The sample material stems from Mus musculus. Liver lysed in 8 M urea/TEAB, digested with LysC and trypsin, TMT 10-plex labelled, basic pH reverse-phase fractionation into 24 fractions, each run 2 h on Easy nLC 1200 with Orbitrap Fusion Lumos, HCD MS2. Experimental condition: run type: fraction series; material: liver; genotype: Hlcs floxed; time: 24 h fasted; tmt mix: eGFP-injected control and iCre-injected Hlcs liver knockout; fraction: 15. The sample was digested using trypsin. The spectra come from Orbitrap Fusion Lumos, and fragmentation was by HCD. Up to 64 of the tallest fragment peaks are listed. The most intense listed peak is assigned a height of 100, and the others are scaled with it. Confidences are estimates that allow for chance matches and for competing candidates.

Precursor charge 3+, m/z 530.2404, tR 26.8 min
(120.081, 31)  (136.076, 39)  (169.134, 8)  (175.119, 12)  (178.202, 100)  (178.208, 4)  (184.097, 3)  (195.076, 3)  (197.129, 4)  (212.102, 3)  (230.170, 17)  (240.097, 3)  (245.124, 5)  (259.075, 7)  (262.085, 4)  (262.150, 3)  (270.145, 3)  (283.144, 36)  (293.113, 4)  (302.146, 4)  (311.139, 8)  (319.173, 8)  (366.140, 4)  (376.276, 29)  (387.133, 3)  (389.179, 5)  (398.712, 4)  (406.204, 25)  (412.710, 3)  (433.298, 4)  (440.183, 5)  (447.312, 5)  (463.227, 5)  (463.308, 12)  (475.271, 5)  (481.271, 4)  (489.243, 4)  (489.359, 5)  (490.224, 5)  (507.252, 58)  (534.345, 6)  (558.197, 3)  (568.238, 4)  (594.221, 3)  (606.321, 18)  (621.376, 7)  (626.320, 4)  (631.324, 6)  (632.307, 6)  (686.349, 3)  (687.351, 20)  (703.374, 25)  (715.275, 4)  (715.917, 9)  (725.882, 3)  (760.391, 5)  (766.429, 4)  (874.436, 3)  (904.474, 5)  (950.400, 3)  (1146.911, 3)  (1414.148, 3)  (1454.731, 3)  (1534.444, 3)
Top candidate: FYEQM[+15.9949]NGPVTSGSR
Probability correct: 99%
PTMs: oxidation on M5 | Calculated mass: 1587.6988 Da | Precursor mass error: +0.4 ppm | Bond coverage: 12 of 13 | Protein's organism: Mus musculus
Ions assigned: y1 +R at 175.119; y2 +S at 262.150; y3 +G at 319.173; y4 +S at 406.204; y5 +T at 507.252; y6 +V at 606.321; y7 +P at 703.374; y8 +G at 760.391; y9 +N at 874.436; b2 +FY at 311.139; b3 +E at 440.183; b4 +Q at 568.238; b5 +M[+15.9949] at 715.275; y2-NH3 at 245.124; y3-NH3 at 302.146; y4-NH3 at 389.179; y5-H2O at 489.243; y5-NH3 at 490.224; y7-NH3 at 686.349; a2 at 283.144; internal-PV-CO at 169.134; internal-PV at 197.129; internal-M[+15.9949]N at 262.085; internal-YE at 293.113; imm. F at 120.081; imm. Y at 136.076